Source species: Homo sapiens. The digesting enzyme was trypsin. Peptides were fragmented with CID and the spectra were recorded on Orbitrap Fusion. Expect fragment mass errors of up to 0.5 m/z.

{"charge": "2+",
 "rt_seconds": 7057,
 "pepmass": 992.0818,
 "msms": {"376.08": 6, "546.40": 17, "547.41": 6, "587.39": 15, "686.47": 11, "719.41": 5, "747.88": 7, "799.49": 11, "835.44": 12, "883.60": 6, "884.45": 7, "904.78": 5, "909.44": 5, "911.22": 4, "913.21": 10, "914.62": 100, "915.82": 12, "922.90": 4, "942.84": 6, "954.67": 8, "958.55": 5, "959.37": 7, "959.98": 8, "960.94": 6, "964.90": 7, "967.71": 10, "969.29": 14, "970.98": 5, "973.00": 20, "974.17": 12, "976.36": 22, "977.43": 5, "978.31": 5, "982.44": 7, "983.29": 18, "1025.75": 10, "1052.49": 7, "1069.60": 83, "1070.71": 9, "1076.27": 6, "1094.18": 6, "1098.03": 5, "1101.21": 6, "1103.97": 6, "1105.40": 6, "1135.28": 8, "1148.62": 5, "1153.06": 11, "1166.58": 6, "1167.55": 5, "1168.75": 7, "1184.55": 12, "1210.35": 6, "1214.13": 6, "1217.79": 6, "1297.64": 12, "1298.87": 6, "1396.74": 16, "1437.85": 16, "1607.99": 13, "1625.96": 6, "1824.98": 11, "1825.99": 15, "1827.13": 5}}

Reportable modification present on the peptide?
The answer is yes: a TMT 6/10/11-plex tag on the N-terminus, a TMT 6/10/11-plex tag on K1, carbamidomethylation on C7 and a TMT 6/10/11-plex tag on K11.

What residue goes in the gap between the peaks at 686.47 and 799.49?
The gap is 113.02, which matches leucine or isoleucine (L/I), residue mass 113.08.

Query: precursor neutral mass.
The neutral mass is 1982.149 Da, from (m/z − 1.00728) × 2.

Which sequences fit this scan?
(tmt)-K(tmt)VLDSFC(cam)EGLK(tmt)
Estimated confidence: high
Other possibilities: none found

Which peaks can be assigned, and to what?
546.40 -> y3, 835.44 -> y5, 982.44 -> y6, 1069.60 -> y7, 1184.55 -> y8, 1297.64 -> y9, 1396.74 -> y10, 587.39 -> b1, 686.47 -> b2, 799.49 -> b3, 914.62 -> b4, 1148.62 -> b6, 1437.85 -> b8, 719.41 -> b8²⁺, 747.88 -> b9²⁺, 1607.99 -> b10, 1052.49 -> y7-NH3, 1166.58 -> y8-H2O, 983.29 -> precursor-H2O²⁺, 547.41 -> y3 isotope, 915.82 -> b4 isotope, 1070.71 -> y7 isotope

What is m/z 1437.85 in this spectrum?
The ion b8 accounts for m/z 1437.85: the first 8 residues (KVLDSFCE), charge 1+.

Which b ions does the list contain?
b1, b2, b3, b4, b6, b8, b9 and b10.

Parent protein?
Hemoglobin fetal subunit beta (P02081, Bos taurus), residues 65 to 75.

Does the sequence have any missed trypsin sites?
1, after K1.